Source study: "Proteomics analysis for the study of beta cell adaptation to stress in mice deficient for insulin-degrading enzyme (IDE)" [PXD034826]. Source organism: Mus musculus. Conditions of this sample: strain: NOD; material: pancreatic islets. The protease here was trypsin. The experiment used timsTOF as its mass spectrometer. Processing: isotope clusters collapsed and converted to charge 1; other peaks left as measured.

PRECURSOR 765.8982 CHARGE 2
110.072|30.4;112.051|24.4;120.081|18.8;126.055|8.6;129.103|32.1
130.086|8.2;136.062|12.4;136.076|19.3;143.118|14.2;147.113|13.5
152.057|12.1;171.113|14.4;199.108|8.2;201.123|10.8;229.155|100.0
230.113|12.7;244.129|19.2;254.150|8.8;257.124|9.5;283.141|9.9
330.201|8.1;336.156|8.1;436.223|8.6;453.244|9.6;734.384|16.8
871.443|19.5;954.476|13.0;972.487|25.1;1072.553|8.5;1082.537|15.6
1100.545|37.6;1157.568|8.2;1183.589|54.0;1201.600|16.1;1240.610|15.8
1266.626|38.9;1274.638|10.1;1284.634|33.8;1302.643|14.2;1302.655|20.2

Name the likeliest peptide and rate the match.
TRLEAYHTQTTPL
Est. probability: 99%

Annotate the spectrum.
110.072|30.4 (imm. H);112.051|24.4 (none);120.081|18.8 (none);126.055|8.6 (none);129.103|32.1 (none)
130.086|8.2 (none);136.062|12.4 (none);136.076|19.3 (imm. Y);143.118|14.2 (none);147.113|13.5 (none)
152.057|12.1 (none);171.113|14.4 (internal-TP-28);199.108|8.2 (internal-TP);201.123|10.8 (none);229.155|100.0 (y_2)
230.113|12.7 (internal-TQ);244.129|19.2 (none);254.150|8.8 (none);257.124|9.5 (none);283.141|9.9 (none)
330.201|8.1 (y_3);336.156|8.1 (none);436.223|8.6 (b_7^2);453.244|9.6 (none);734.384|16.8 (b_6)
871.443|19.5 (b_7);954.476|13.0 (b_8-18);972.487|25.1 (b_8);1072.553|8.5 (a_9);1082.537|15.6 (b_9-18)
1100.545|37.6 (b_9);1157.568|8.2 (none);1183.589|54.0 (b_10-18);1201.600|16.1 (b_10);1240.610|15.8 (none)
1266.626|38.9 (none);1274.638|10.1 (none);1284.634|33.8 (b_11-18);1302.643|14.2 (b_11);1302.655|20.2 (none)

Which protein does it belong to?
Adenylate kinase 2, mitochondrial (Ak2, Q9WTP6), residues 185 to 197.